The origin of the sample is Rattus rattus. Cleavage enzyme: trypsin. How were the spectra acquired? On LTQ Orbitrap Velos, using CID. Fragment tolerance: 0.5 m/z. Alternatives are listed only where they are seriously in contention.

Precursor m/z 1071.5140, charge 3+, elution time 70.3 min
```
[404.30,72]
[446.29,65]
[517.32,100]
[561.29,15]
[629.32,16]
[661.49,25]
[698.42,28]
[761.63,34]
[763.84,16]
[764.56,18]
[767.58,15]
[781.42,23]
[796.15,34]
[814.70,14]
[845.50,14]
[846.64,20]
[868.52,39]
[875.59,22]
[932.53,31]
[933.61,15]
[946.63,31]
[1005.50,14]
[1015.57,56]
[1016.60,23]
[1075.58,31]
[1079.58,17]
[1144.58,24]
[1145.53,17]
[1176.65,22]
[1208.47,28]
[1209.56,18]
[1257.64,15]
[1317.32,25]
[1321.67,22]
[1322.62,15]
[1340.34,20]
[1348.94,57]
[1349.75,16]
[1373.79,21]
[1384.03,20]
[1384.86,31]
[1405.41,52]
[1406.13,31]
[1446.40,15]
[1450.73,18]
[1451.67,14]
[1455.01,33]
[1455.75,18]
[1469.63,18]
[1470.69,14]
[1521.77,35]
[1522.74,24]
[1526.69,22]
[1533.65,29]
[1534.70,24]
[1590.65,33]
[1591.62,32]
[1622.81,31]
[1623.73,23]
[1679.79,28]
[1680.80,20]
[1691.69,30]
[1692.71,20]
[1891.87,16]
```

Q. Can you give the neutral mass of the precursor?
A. Neutral mass: 3211.520 Da; formula: (m/z − 1.00728) × 3.

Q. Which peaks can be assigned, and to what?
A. 404.30 (b1) | 446.29 (y4) | 517.32 (b2) | 561.29 (y5) | 661.49 (y11²⁺) | 698.42 (y6) | 761.63 (b4 or b11²⁺) | 767.58 (y13²⁺) | 796.15 (y14²⁺) | 845.50 (y7) | 846.64 (y15²⁺) | 875.59 (b5) | 932.53 (y8) | 933.61 (y8 iso1) | 946.63 (b15²⁺ or b6) | 1075.58 (b7) | 1079.58 (y9) | 1176.65 (b8) | 1208.47 (y10) | 1209.56 (y10 iso1) | 1321.67 (y11) | 1322.62 (y11 iso1) | 1348.94 (y24²⁺) | 1384.03 (b22²⁺) | 1405.41 (y25²⁺) | 1450.73 (b10) | 1451.67 (b10 iso1) | 1521.77 (b11) | 1522.74 (b11 iso1) | 1533.65 (y13) | 1534.70 (y13 iso1) | 1590.65 (y14) | 1591.62 (y14 iso1) | 1622.81 (b12) | 1623.73 (b12 iso1) | 1679.79 (b13) | 1680.80 (b13 iso1) | 1691.69 (y15) | 1692.71 (y15 iso1) | 1891.87 (b15)

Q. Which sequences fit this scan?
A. {"[+304.2054]-VLPFNAETC[+57.0215]NATGPDLEFSM[+15.9949]HDGTIR": 0.99}

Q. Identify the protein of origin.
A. WD repeat domain 47 (Wdr47, G3V9M3, Rattus norvegicus), residues 696 to 721.